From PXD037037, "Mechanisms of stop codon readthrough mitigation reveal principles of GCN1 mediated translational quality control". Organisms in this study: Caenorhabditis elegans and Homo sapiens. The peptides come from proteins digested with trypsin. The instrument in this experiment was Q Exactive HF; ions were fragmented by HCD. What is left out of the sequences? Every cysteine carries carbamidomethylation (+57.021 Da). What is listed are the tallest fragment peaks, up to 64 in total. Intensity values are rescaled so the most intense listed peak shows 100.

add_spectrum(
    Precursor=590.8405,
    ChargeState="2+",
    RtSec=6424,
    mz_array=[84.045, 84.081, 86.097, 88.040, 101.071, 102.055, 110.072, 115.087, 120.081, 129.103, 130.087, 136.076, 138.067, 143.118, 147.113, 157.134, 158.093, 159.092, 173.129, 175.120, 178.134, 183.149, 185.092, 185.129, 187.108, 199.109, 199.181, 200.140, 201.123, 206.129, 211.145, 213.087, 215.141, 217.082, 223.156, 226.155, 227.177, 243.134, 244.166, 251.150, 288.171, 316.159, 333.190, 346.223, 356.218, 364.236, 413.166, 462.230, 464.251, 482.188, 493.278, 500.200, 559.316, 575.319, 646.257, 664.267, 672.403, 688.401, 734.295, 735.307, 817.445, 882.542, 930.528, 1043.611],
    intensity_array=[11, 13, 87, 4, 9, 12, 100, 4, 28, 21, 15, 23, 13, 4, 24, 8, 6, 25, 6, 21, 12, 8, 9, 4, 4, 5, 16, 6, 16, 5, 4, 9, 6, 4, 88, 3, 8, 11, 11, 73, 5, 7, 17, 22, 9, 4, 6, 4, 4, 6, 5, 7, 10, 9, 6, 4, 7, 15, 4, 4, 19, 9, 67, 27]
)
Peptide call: HLLELIESAR
How sure: 99%
Mods: none
Elemental formula: C52H89N15O16
Theoretical neutral mass: 1179.6612 Da
Precursor mass error: +4.5 ppm
Matched intensity: 64%
Backbone bonds with an ion: 8 of 9
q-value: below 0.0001
Observed mass: 1179.666 Da
Fragment annotation: 175.120 -> y1 | 333.190 -> y3 | 462.230 -> y4 | 575.319 -> y5 | 688.401 -> y6 | 817.445 -> y7 | 930.528 -> y8 | 1043.611 -> y9 | 251.150 -> b2 | 364.236 -> b3 | 493.278 -> b4 | 158.093 -> y1-NH3 | 316.159 -> y3-NH3 | 346.223 -> b3-H2O | 223.156 -> a2 | 199.181 -> int. LL-CO | 215.141 -> int. LE-CO | 217.082 -> int. ES | 227.177 -> int. LL | 243.134 -> int. LE | 356.218 -> int. LLE | 84.045 -> immonium E-H2O | 86.097 -> immonium L/I | 102.055 -> immonium E | 110.072 -> immonium H